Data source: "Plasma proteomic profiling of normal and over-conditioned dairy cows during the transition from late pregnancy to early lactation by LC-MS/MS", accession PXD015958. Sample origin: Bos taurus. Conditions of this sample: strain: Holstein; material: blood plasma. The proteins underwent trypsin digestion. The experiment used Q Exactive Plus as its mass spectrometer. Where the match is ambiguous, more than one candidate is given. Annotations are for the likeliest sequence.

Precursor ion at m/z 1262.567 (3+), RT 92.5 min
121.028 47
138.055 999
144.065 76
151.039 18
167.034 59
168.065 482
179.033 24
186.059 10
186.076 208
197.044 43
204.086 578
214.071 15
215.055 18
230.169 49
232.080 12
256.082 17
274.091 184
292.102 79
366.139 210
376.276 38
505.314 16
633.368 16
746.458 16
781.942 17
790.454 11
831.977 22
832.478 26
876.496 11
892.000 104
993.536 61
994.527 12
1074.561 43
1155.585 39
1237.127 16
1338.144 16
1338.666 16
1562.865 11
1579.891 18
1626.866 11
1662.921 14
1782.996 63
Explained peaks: {"y1": 376.276, "y2": 505.314, "y3": 633.368, "y4": 746.458, "ox HexNAc fragment": 138.055, "ox HexNAc fragment": 144.065, "ox HexNAc-2H2O": 168.065, "ox HexNAc-H2O": 186.076, "ox HexNAc": 204.086, "ox NeuAc-H2O": 274.091, "ox NeuAc": 292.102, "ox HexHexNAc": 366.139, "Y0^2": 790.454, "Y1^2": 892.000, "Y2^2": 993.536, "Y3^2": 1074.561, "Y4^2": 1155.585, "Y0": 1579.891, "Y1": 1782.996, "tag ion": 230.169}
Putative peptide: (+229.16)-FN(+2204.77)LTEIQEK(+229.16) with an M+1 precursor (prob. 90%)
Chemical formula: C150[13C]8H256N20[15N]2O82 | Intensity explained: 88% | Backbone bonds with an ion: 4 of 8 | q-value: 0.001 | Order taken from the database: F1-E5